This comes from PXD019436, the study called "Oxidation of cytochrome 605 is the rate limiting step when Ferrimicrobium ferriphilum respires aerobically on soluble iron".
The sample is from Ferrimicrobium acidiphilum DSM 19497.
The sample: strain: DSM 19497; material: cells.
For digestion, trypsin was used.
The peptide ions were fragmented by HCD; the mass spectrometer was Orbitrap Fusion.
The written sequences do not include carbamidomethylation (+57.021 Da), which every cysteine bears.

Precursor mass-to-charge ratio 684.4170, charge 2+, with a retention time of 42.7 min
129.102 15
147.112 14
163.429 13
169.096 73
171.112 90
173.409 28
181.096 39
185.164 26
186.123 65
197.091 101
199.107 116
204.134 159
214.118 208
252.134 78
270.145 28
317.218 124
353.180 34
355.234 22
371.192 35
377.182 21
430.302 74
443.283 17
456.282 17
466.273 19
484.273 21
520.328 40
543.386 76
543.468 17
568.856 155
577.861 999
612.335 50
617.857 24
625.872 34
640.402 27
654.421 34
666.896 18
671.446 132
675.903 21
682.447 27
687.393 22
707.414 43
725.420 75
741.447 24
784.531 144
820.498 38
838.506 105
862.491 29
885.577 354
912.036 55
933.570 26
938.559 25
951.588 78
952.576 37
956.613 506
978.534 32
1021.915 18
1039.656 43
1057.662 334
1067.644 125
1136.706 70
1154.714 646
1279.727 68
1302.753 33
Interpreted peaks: y1-18 = 129.102; y1 = 147.112; LG internal = 171.112; PT-18 internal = 181.096; a2 = 186.123; b2-17 = 197.091; PT internal = 199.107; y2 = 204.134; b2 = 214.118; PTA-18 internal = 252.134; PTA internal = 270.145; y3 = 317.218; LQL internal = 355.234; PTAT internal = 371.192; y4 = 430.302; TLQL internal = 456.282; PTATL internal = 484.273; y10-18^2 = 520.328; y5 = 543.386; y11-18^2 = 568.856; y11^2 = 577.861; PTATLQ internal = 612.335; y12-18^2 = 625.872; y6-17 = 654.421; y6 = 671.446; p-17^2 = 675.903; y7 = 784.531; y8 = 885.577; y9 = 956.613; y10-18 = 1039.656; y10 = 1057.662; y11-18 = 1136.706; y11 = 1154.714
Rank 1: VNPTATLQLLLGK (confidence 0.99)
Mods: none
Molecular formula: C62H110N16O18
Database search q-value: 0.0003
Organism: Ferrimicrobium acidiphilum
Precursor neutral mass: 1366.819 Da
Termini: one end was not made by the enzyme
Order taken from the database: V1-N2